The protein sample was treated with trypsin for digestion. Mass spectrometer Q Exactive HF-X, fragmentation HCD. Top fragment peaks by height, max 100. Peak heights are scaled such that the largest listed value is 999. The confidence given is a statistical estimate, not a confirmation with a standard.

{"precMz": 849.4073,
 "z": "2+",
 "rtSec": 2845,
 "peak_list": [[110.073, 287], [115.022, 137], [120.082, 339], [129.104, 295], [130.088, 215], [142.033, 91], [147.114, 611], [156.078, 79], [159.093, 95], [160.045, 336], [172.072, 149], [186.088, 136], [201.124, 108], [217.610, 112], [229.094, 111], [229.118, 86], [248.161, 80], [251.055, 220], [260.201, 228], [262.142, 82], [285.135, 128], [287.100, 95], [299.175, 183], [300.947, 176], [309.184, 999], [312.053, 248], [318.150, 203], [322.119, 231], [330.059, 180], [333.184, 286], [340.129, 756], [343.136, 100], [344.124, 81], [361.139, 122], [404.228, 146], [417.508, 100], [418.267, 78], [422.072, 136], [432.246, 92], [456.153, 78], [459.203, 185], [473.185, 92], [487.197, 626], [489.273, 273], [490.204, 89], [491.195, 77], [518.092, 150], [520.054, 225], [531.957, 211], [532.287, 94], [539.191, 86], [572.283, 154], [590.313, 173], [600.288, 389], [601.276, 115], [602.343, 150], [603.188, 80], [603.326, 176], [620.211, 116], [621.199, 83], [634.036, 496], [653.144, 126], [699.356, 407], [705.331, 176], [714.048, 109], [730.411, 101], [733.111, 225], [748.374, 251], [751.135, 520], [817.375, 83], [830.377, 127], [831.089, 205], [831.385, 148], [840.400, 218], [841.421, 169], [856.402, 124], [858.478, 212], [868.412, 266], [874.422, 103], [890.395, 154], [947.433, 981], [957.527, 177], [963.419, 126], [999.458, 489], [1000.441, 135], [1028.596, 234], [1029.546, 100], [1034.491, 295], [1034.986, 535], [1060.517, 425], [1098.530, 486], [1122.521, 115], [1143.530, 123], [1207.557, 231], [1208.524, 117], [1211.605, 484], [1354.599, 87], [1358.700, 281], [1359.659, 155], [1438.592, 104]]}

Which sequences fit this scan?
SDHFLVMYDQSDIK
Confidence in the match: 0.99

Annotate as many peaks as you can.
147.114 (y1 +K) | 260.201 (y2 +I) | 590.313 (y5 +QSD) | 705.331 (y6 +D) | 868.412 (y7 +Y) | 999.458 (y8 +M) | 1098.530 (y9 +V) | 1211.605 (y10 +L) | 1358.700 (y11 +F) | 748.374 (y12(2+) +H) | 340.129 (b3 +SDH) | 487.197 (b4 +F) | 600.288 (b5 +L) | 699.356 (b6 +V) | 830.377 (b7 +M) | 1438.592 (b12) | 129.104 (y1-H2O) | 130.088 (y1-NH3) | 322.119 (b3-H2O) | 459.203 (a4) | 840.400 (p-H2O(2+)) | 110.073 (immonium H) | 120.082 (immonium F)

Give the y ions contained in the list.
y1, y2, y5, y6, y7, y8, y9, y10, y11 and y12.

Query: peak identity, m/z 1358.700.
At m/z 1358.700 the ion is y11, which denotes the last 11 residues (FLVMYDQSDIK), charge 1+.

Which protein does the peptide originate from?
NAD kinase (nadK, A0AB35FXK2, Leuconostoc gelidum), residues 212 to 225 (shared; other genes: 1).